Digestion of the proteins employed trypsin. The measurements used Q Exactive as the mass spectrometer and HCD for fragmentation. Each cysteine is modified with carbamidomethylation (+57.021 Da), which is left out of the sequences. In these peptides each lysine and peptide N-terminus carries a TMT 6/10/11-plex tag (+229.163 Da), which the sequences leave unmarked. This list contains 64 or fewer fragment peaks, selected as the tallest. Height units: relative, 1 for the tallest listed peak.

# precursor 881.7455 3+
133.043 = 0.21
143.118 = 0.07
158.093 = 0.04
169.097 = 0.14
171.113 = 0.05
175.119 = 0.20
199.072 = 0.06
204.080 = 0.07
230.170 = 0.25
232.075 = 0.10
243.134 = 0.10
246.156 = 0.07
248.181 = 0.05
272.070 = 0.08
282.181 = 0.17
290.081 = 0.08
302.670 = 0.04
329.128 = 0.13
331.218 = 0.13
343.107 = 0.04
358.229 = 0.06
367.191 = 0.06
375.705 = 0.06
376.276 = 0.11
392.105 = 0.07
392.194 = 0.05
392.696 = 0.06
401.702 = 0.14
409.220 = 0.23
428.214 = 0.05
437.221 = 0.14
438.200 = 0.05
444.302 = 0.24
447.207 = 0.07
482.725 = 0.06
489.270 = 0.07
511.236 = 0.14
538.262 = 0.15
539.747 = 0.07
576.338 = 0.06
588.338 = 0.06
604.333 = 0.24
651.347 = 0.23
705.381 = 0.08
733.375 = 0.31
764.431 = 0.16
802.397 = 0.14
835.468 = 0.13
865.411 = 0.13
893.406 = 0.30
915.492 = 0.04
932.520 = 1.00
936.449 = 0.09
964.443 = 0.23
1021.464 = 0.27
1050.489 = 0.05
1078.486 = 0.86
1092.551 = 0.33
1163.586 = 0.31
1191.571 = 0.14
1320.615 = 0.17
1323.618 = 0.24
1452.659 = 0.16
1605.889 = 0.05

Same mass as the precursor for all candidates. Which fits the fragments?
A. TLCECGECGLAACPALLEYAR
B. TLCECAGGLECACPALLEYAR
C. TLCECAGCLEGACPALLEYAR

Select B (TLCECAGGLECACPALLEYAR). Matched b and y ion counts: 15 for A, 22 for B and 17 for C.

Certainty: very strong
Ion assignments: [(133.043, "imm(C(cam))"), (143.118, "int(GL-CO)"), (158.093, "y1-NH3+"), (169.097, "int(PA)"), (171.113, "int(GL)"), (175.119, "y1+"), (204.080, "int(CA-CO)"), (230.170, "whole tag"), (232.075, "int(CA)"), (243.134, "int(LE)"), (246.156, "y2+"), (272.070, "int(CE-H2O)"), (282.181, "int(PAL)"), (290.081, "int(CE)"), (329.128, "int(ACP)"), (331.218, "b1+"), (392.105, "int(CAC)"), (392.194, "y3-NH3+"), (409.220, "y3+"), (444.302, "b2+"), (538.262, "y4+"), (576.338, "a3+"), (604.333, "b3+"), (651.347, "y5+"), (705.381, "a4+"), (733.375, "b4+"), (764.431, "y6+"), (835.468, "y7+"), (865.411, "a5+"), (893.406, "b5+"), (915.492, "y8-NH3+"), (932.520, "y8+"), (936.449, "a6+"), (964.443, "b6+"), (1021.464, "b7+"), (1050.489, "a8+"), (1078.486, "b8+"), (1092.551, "y9+"), (1163.586, "y10+"), (1191.571, "b9+"), (1320.615, "b10+"), (1323.618, "y11+"), (1452.659, "y12+")]